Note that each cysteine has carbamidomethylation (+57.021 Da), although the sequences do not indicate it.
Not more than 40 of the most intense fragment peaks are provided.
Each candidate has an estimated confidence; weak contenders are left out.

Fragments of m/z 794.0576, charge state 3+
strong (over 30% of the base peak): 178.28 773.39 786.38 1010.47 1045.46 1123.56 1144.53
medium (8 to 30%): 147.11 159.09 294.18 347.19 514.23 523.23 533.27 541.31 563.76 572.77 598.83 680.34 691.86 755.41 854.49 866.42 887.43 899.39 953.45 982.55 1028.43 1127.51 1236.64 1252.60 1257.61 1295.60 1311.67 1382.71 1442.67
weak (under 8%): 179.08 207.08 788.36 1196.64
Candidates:
1. QEPRFEEEVIIGSWFWAEK	0.99
Modified residues: none; Error: -1.1 ppm; Cleavages seen: 10 of 18; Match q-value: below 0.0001; Protein match: G-protein coupled receptor-associated sorting protein 2 (GPRASP2, Q96D09); Order not fixed by the main ion series: Q1-E8, A17-E18
Ions assigned: y1+ = 147.11, imm. W = 159.09, y3+ = 347.19, b8-H2O++ = 514.23, b8++ = 523.23, y4+ = 533.27, b9-H2O++ = 563.76, b9++ = 572.77, y5+ = 680.34, internal PRFEEE = 788.36, y6+ = 866.42, b7-NH3+ = 899.39, y7+ = 953.45, y8+ = 1010.47, b8-NH3+ = 1028.43, b8+ = 1045.46, y9+ = 1123.56, b9-NH3+ = 1127.51, b9+ = 1144.53, y10+ = 1236.64, b10+ = 1257.61

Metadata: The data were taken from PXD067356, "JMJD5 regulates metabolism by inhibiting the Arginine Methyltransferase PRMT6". Organisms in this study: Homo sapiens and Mus musculus. Proteins were subjected to digestion with trypsin. Fragmentation was carried out by HCD, with Orbitrap Fusion Lumos as the instrument.